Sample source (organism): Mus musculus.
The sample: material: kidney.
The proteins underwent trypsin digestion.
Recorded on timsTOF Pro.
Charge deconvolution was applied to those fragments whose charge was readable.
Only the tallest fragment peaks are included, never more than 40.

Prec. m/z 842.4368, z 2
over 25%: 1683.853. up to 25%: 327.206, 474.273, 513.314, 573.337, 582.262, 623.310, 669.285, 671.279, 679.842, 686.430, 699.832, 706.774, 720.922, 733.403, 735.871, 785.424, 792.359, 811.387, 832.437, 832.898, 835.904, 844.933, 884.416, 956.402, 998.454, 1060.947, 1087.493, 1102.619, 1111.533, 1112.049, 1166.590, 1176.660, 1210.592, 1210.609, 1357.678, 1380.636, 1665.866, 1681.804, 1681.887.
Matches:
#1 NVIFVIDK(+86.04)SGSM(+15.99)SGK (prob. 85%)
Chemical formula: C73H122N18O25S; Theoretical neutral mass: 1682.8549 Da; Mass error: +2.4 ppm; Share of listed intensity explained: 29%; Backbone bonds with an ion: 8 of 14; Protein match: Inter alpha-trypsin inhibitor, heavy chain 4 (Itih4, A6X935); Location: 274-288; Organism: Mus musculus; Order taken from the database: D7-K8, G10-K15
Matched peaks:
- y6, 582.262
- y7, 669.285
- y9, 998.454
- y10, 1111.533
- y11, 1210.592
- y12, 1357.678
- y13^2, 735.871
- y14^2, 785.424
- b3, 327.206
- b4, 474.273
- b5, 573.337
- b6, 686.430
- b9, 1102.619